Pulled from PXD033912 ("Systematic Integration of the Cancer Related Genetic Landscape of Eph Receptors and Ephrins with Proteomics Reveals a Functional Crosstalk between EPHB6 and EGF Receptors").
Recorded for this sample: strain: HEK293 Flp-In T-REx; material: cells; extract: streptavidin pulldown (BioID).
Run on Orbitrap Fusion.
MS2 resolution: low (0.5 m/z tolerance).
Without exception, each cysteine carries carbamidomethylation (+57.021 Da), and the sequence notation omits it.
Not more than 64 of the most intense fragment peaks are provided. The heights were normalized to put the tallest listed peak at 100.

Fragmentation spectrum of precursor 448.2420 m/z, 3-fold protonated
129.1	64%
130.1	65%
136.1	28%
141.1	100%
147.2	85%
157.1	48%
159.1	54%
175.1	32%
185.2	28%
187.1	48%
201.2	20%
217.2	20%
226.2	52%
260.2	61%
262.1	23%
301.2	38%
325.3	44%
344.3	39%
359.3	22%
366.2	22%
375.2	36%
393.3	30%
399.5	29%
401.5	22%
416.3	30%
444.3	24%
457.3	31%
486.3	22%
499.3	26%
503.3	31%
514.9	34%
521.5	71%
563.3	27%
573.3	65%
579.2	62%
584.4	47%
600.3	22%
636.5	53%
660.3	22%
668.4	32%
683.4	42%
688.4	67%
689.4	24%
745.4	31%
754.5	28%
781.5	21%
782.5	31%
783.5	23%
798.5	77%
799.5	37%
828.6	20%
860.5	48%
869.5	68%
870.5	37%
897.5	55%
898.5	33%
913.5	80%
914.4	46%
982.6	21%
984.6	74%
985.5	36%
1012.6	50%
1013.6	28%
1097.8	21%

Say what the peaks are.
147.2 → y1
260.2 → y2
375.2 → y3
399.5 → y10^3+
301.2 → b5^2+
401.5 → b7^2+
129.1 → y1-18
444.3 → y4-98
1097.8 → y10-98

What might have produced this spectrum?
1) FLALRVTS[Phospho]DIK (prob. 0.85)
2) FLALRVT[Phospho]SDIK (prob. 0.10)
The fragments leave the site open.

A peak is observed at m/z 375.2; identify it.
The signal at m/z 375.2 is annotated y3: the last 3 residues (DIK), charge 1+.